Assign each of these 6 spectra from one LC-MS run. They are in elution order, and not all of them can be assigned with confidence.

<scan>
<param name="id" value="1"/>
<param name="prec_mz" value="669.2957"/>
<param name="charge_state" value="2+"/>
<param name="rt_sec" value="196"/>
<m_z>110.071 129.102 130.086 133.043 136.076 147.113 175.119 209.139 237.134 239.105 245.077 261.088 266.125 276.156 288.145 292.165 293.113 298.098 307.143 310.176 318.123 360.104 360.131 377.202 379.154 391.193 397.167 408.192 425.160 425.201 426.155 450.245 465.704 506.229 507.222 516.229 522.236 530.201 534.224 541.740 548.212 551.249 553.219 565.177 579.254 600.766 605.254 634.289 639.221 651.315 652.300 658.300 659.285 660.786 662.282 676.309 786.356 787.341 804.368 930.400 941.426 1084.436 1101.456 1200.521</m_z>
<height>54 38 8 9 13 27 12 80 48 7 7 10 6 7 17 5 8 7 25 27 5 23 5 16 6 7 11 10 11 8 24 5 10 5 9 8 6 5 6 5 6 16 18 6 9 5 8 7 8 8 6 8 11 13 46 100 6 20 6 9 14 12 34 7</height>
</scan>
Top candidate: HVC(+57.02)HQPGNTC(+57.02)K (0.99)
Annotated peaks:
147.11  y1
307.14  y2
408.19  y3
522.24  y4
579.25  y5
676.31  y6
804.37  y7
941.43  y8
1101.46  y9
1200.52  y10
600.77  y10^2
237.13  b2
397.17  b3
534.22  b4
662.28  b5
930.40  b8
465.70  b8^2
516.23  b9^2
129.10  y1-H2O
130.09  y1-NH3
658.30  y6-H2O
659.29  y6-NH3
786.36  y7-H2O
787.34  y7-NH3
1084.44  y9-NH3
379.15  b3-H2O
507.22  b9-H2O^2
209.14  a2
506.23  a4
634.29  a5
660.79  parent-NH3^2
266.13  int(HQ)
298.10  int(C(+57.02)H)
426.16  int(C(+57.02)HQ)
530.20  int(PGNTC(+57.02))
110.07  imm(H)
133.04  imm(C(cam))

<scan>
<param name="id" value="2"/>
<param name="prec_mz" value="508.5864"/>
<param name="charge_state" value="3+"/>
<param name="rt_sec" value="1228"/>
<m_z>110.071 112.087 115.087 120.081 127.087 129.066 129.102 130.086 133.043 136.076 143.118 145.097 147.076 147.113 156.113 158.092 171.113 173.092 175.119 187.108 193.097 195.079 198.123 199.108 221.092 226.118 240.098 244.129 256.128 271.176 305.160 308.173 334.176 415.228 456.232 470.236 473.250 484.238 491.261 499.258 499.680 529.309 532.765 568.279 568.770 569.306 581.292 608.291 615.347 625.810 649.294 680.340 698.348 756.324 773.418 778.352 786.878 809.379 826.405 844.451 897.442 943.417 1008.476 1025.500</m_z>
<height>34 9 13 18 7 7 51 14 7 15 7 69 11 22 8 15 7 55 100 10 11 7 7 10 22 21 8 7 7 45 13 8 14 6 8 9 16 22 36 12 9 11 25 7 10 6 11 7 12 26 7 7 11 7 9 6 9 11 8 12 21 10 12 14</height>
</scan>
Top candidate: TATPQQAQEVH(+57.02)EK (0.70); or TATPQQAQEVHE(+57.02)K (0.05)
Too few site-determining ions to place the modification firmly.
Annotated peaks under the best match:
147.11  y1
470.24  y3
569.31  y4
897.44  y7
1025.50  y8
625.81  y10^2
173.09  b2
698.35  b7
826.41  b8
129.10  y1-H2O
130.09  y1-NH3
1008.48  y8-NH3
568.28  y9-H2O^2
568.77  y9-NH3^2
256.13  b3-H2O
680.34  b7-H2O
809.38  b8-NH3
145.10  a2
110.07  imm(H)

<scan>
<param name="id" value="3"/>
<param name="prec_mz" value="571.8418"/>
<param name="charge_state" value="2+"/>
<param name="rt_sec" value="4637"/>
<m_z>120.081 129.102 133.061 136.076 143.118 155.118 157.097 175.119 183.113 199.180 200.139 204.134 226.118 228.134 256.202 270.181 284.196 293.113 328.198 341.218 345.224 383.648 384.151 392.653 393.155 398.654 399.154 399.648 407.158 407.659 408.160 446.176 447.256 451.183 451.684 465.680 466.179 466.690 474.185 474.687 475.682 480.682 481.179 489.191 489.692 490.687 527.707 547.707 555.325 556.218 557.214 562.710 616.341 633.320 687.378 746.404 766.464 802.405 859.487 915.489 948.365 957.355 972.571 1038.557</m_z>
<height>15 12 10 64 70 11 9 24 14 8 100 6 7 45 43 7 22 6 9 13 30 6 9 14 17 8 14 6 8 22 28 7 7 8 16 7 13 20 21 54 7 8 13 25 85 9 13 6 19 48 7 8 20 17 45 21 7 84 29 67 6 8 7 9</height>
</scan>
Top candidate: (+57.02)-ILIIGESGVGK (0.65)
Annotated peaks:
204.13  y2
447.26  y5
633.32  y7
746.40  y8
859.49  y9
972.57  y10
284.20  b2
129.10  y1-H2O
143.12  a1
256.20  a2

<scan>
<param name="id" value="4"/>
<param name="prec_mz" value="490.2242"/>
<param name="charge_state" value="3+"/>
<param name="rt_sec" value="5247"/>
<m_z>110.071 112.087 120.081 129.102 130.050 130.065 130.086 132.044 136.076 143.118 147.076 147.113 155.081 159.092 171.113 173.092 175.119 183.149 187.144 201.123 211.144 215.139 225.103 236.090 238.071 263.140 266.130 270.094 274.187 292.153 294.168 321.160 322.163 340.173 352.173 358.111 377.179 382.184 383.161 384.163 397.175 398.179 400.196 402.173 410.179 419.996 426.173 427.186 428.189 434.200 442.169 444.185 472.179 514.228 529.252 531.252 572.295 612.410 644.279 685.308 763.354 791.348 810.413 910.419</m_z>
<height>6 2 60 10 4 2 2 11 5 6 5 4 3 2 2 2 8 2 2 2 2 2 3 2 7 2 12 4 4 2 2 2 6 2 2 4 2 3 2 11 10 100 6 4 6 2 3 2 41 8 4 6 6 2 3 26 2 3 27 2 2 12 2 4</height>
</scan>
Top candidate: RAWDDFFPGSDR (0.99)
Annotated peaks:
175.12  y1
377.18  y3
434.20  y4
531.25  y5
266.13  y5^2
529.25  b4
644.28  b5
791.35  b6
514.23  y5-NH3
763.35  a6
112.09  imm(R-NH3)
120.08  imm(F)
159.09  imm(W)

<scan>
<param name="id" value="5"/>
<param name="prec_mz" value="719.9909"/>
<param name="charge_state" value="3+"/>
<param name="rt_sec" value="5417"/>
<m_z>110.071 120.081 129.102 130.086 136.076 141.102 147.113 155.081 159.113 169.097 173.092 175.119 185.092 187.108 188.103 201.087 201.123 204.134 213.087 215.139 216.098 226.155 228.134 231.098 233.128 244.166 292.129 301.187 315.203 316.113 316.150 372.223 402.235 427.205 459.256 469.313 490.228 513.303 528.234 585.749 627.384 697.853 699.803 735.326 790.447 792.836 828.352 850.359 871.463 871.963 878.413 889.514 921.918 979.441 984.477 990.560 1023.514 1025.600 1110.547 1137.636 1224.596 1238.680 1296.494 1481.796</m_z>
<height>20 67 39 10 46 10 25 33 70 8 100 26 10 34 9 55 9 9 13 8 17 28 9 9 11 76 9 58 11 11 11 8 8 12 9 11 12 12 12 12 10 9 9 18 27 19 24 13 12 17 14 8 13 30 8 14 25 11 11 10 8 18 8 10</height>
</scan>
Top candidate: AEDSGEYH(+57.02)C(+57.02)VYQFLSAPK (0.30)
Annotated peaks:
147.11  y1
244.17  y2
315.20  y3
402.24  y4
790.45  y7
878.41  y14^2
979.44  y16^2
201.09  b2
316.11  b3
129.10  y1-H2O
130.09  y1-NH3
226.16  y2-H2O
173.09  a2
110.07  imm(H)
120.08  imm(F)
136.08  imm(Y)

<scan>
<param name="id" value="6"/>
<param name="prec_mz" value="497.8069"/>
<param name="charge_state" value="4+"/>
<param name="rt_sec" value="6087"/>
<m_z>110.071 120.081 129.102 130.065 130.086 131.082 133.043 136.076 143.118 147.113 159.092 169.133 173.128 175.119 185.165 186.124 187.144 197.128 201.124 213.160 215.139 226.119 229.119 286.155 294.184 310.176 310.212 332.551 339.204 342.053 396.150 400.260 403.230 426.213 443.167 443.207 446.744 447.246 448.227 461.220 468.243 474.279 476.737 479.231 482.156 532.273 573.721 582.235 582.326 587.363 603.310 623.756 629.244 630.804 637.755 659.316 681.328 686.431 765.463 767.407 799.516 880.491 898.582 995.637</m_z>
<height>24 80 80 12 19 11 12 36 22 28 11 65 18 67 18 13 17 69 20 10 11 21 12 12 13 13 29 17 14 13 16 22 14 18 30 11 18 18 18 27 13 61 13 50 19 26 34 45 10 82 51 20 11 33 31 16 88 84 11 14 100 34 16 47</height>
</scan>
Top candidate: LDKPQLQGIPVLVLGNKR (0.99)
Annotated peaks:
175.12  y1
474.28  y4
587.36  y5
294.18  y5^2
686.43  y6
799.52  y7
400.26  y7^2
898.58  y8
995.64  y9
332.55  y9^3
229.12  b2
582.33  b5
880.49  b8
339.20  b3-H2O
403.23  b7-H2O^2
201.12  a2
310.21  int(IPV)

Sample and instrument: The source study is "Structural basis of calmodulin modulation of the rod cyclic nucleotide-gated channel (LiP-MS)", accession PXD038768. The biological material was derived from Bos taurus. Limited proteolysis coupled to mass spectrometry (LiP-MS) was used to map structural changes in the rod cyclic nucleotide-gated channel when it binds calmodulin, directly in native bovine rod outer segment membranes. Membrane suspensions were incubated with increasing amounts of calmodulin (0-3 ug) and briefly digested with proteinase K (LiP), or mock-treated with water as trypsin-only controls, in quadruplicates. Protein digestion was performed with trypsin. Acquisition details: instrument Orbitrap Exploris 480, fragmentation HCD.